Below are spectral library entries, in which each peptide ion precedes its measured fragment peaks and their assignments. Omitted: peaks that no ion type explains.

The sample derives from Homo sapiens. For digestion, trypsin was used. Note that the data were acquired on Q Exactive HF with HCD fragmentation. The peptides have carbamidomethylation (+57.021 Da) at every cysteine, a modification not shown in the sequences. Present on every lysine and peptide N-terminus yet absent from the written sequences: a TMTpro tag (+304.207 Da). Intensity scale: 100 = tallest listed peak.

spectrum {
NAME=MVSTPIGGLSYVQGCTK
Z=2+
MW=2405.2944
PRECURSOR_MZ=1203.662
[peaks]
305.215 <26.96> cleaved tag
408.260 <21.96> a1+
436.255 <100.00> b1+
451.321 <42.65> y1+
507.329 <12.32> a2+
535.324 <68.87> b2+
552.369 <29.08> y2+
604.346 <10.31> b3-H2O+
622.356 <59.76> b3+
695.410 <20.94> a4+
705.394 <38.42> b4-H2O+
712.400 <19.75> y3+
723.404 <87.83> b4+
769.421 <72.26> y4+
879.469 <7.31> y5-H2O+
880.455 <19.58> y5-NH3+
897.480 <45.63> y5+
905.547 <9.48> a6+
933.542 <27.51> b6+
990.564 <10.94> b7+
996.549 <28.23> y6+
1047.585 <13.47> b8+
1159.612 <15.25> y7+
1160.672 <13.65> b9+
1195.149 <6.64> p-NH3++
1246.645 <23.41> y8+
1410.766 <7.93> b11+
1416.751 <8.78> y10+
1473.772 <22.88> y11+
1509.833 <9.62> b12+
1683.910 <30.72> y13+
1871.994 <6.15> y15+
}
ID confidence: 99%

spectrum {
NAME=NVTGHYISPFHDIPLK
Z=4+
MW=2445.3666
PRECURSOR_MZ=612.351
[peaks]
110.072 <100.00> H immonium
136.076 <9.38> Y immonium
253.093 <18.97> int(HD)
305.214 <7.40> cleaved tag
331.233 <10.57> y3++
407.231 <29.47> b5++
419.257 <9.20> b1+
451.320 <47.31> y1+
488.763 <24.78> b6++
497.215 <14.11> int(PFHD)
518.327 <8.28> b2+
545.305 <12.41> b7++
558.286 <25.07> b12+++
564.405 <22.80> y2+
579.816 <11.75> b8-H2O++
588.821 <17.11> b8++
619.374 <10.71> b3+
637.349 <6.41> b9++
661.458 <78.61> y3+
676.396 <30.03> b4+
710.882 <13.90> b10++
774.543 <5.55> y4+
813.455 <7.41> b5+
836.924 <6.74> b12++
889.568 <3.74> y5+
}
ID confidence: 99%

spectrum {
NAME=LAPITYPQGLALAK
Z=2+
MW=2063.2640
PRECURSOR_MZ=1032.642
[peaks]
226.119 <5.13> int(PQ)
283.140 <5.62> int(PQG)
305.215 <17.07> cleaved tag
312.192 <4.85> int(PIT)
390.304 <18.62> a1+
396.225 <5.29> int(PQGL)
418.299 <71.97> b1+
451.321 <35.40> y1+
461.341 <6.54> a2+
467.262 <5.76> int(PQGLA)
489.336 <100.00> b2+
522.358 <34.69> y2+
580.344 <3.42> int(PQGLAL)
586.390 <3.93> b3+
635.442 <20.58> y3+
671.480 <9.72> a4+
699.473 <21.95> b4+
706.479 <22.08> y4+
782.511 <9.61> b5-H2O+
800.523 <21.35> b5+
819.563 <5.86> y5+
876.585 <13.66> y6+
935.590 <8.70> a6+
945.575 <16.26> b6-H2O+
963.585 <24.63> b6+
1101.697 <65.48> y8+
1188.702 <3.55> b8+
1264.762 <9.76> y9+
1365.809 <9.04> y10+
1575.945 <15.19> y12+
1646.979 <5.56> y13+
}
ID confidence: 99%